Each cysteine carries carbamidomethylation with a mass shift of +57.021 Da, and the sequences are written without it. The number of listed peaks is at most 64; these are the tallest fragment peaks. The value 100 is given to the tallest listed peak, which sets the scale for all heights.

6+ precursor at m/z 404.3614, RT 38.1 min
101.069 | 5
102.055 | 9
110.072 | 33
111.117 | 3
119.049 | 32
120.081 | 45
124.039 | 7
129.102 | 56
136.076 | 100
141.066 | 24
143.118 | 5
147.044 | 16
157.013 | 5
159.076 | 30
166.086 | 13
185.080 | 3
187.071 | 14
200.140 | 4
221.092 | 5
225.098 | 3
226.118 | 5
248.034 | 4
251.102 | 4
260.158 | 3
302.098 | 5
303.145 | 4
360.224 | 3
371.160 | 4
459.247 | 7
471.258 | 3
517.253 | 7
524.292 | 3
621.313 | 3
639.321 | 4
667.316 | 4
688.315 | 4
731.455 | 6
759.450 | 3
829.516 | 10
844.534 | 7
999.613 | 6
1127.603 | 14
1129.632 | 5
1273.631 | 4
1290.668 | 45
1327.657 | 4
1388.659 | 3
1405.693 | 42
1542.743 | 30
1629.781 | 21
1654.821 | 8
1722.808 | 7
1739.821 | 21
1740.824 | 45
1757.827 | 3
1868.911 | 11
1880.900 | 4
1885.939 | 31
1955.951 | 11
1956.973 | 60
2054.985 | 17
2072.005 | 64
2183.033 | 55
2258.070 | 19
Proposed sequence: YGEDAKQSHDYGRIINDRHF (99%)
Modified residues: none | Elemental formula: C105H153N33O34 | Mass error: -0.4 ppm | Intensity explained: 74% | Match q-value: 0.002 | From protein: Aldehyde dehydrogenase, dimeric NADP-preferring (Aldh3a1, P47739) | Residues whose order the peaks leave open: K6-Q7, G12-I15, N16-D17
Peak labels:
101.069 | 5 imm Q
102.055 | 9 imm E
110.072 | 33 imm H
111.117 | 3 ?
119.049 | 32 ?
120.081 | 45 imm F
124.039 | 7 ?
129.102 | 56 ?
136.076 | 100 imm Y
141.066 | 24 ?
143.118 | 5 ?
147.044 | 16 ?
157.013 | 5 ?
159.076 | 30 int GE-CO
166.086 | 13 y1
185.080 | 3 ?
187.071 | 14 int GE
200.140 | 4 int AK
221.092 | 5 b2
225.098 | 3 int SH
226.118 | 5 ?
248.034 | 4 ?
251.102 | 4 ?
260.158 | 3 ?
302.098 | 5 int GED
303.145 | 4 y2
360.224 | 3 ?
371.160 | 4 ?
459.247 | 7 y3
471.258 | 3 ?
517.253 | 7 ?
524.292 | 3 ?
621.313 | 3 ?
639.321 | 4 ?
667.316 | 4 ?
688.315 | 4 y5
731.455 | 6 ?
759.450 | 3 ?
829.516 | 10 ?
844.534 | 7 ?
999.613 | 6 ?
1127.603 | 14 y9
1129.632 | 5 ?
1273.631 | 4 y10-NH3
1290.668 | 45 y10
1327.657 | 4 ?
1388.659 | 3 y11-NH3
1405.693 | 42 y11
1542.743 | 30 y12
1629.781 | 21 y13
1654.821 | 8 ?
1722.808 | 7 ?
1739.821 | 21 y14-H2O
1740.824 | 45 y14-NH3
1757.827 | 3 ?
1868.911 | 11 y15-NH3
1880.900 | 4 ?
1885.939 | 31 y15
1955.951 | 11 ?
1956.973 | 60 y16
2054.985 | 17 y17-NH3
2072.005 | 64 y17
2183.033 | 55 y18-H2O
2258.070 | 19 y19

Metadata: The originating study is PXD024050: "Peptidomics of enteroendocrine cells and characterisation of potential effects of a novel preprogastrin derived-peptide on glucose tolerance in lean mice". Sample source (organism): Mus musculus. The peptides were measured without protease digestion. MS instrument: Q Exactive.